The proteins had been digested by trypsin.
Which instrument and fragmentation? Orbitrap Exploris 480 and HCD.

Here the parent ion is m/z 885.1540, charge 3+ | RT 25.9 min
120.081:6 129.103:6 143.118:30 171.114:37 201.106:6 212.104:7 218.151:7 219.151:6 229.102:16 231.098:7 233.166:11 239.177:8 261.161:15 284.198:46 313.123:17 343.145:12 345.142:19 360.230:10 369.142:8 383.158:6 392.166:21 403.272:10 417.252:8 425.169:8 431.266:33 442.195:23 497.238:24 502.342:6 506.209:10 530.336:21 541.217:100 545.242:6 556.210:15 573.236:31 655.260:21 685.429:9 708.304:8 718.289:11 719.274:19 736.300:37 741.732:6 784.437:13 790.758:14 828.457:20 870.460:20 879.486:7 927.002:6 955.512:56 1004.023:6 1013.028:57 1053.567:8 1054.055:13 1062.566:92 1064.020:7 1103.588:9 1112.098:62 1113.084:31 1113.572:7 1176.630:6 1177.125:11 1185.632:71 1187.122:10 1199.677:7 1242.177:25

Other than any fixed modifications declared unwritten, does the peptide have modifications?
No modifications to list.

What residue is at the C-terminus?
That is lysine (K).

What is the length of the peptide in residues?
It contains 25 residues.

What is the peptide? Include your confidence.
AVIFVVDGLGDRPDKNGNTPLKEAK
Estimated confidence: almost certain, 99%

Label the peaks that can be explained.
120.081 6 imm. F
129.103 6 y1-H2O
143.118 30 a2
171.114 37 b2
201.106 6 ?
212.104 7 ?
218.151 7 y2
219.151 6 ?
229.102 16 ?
231.098 7 ?
233.166 11 internal-IF-CO
239.177 8 ?
261.161 15 internal-IF
284.198 46 b3
313.123 17 ?
343.145 12 ?
345.142 19 ?
360.230 10 internal-VIF
369.142 8 ?
383.158 6 ?
392.166 21 ?
403.272 10 a4
417.252 8 ?
425.169 8 ?
431.266 33 b4
442.195 23 ?
497.238 24 ?
502.342 6 a5
506.209 10 ?
530.336 21 b5
541.217 100 ?
545.242 6 ?
556.210 15 ?
573.236 31 ?
655.260 21 ?
685.429 9 y6
708.304 8 ?
718.289 11 ?
719.274 19 ?
736.300 37 ?
741.732 6 ?
784.437 13 y14++
790.758 14 y22+++
828.457 20 ?
870.460 20 y16++
879.486 7 parent-NH3+++
927.002 6 y17++
955.512 56 y18++
1004.023 6 y19-H2O++
1013.028 57 y19++
1053.567 8 y10-H2O
1054.055 13 y20-NH3++
1062.566 92 y20++
1064.020 7 ?
1103.588 9 y21-NH3++
1112.098 62 y21++
1113.084 31 ?
1113.572 7 ?
1176.630 6 y22-H2O++
1177.125 11 y22-NH3++
1185.632 71 y22++
1187.122 10 ?
1199.677 7 y11
1242.177 25 y23++